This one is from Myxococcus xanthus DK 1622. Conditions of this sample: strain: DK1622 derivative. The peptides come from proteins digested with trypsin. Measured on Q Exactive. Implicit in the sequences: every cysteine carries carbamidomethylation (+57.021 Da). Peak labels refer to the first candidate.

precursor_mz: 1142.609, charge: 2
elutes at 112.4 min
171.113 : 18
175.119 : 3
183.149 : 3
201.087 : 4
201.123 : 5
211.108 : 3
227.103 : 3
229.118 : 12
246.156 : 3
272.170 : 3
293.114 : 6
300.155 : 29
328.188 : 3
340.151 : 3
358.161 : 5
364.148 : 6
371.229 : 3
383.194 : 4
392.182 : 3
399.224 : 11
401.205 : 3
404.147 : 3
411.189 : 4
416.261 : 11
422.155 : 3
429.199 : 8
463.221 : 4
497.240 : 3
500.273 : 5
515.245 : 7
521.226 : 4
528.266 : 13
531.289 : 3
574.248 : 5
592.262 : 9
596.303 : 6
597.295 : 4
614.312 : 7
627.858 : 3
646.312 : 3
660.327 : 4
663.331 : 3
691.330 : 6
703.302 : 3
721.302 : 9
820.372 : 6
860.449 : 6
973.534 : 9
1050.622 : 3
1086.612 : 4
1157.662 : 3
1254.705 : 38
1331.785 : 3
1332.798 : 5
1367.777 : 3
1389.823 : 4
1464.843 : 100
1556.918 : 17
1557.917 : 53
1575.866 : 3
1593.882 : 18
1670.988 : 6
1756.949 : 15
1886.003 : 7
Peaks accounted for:
175.119,y1
246.156,y2
416.261,y4
531.289,y5
660.327,y6
860.449,y8
973.534,y9
1086.612,y10
1157.662,y11
1254.705,y12
627.858,y12^2+
1367.777,y13
1464.843,y14
1593.882,y15
1756.949,y16
1886.003,y17
171.113,b2
300.155,b3
399.224,b4
528.266,b5
691.330,b6
820.372,b7
1575.866,y15-18
371.229,a4
500.273,a5
663.331,a6
201.123,TV internal
211.108,VE-18 internal
227.103,EP internal
229.118,VE internal
293.114,EY internal
328.188,VEV internal
340.151,EVE-18 internal
358.161,EVE internal
392.182,VEY internal
404.147,EYE-18 internal
422.155,EYE internal
521.226,EVEY internal
Potential peptides:
- AVEVEYEPLPAILTVEDAVAR (99%)
Modifications: none
Chemical formula: C103H166N24O34
Backbone bonds with an ion: 17 of 20
Species: Myxococcus xanthus
Observed mass: 2283.203 Da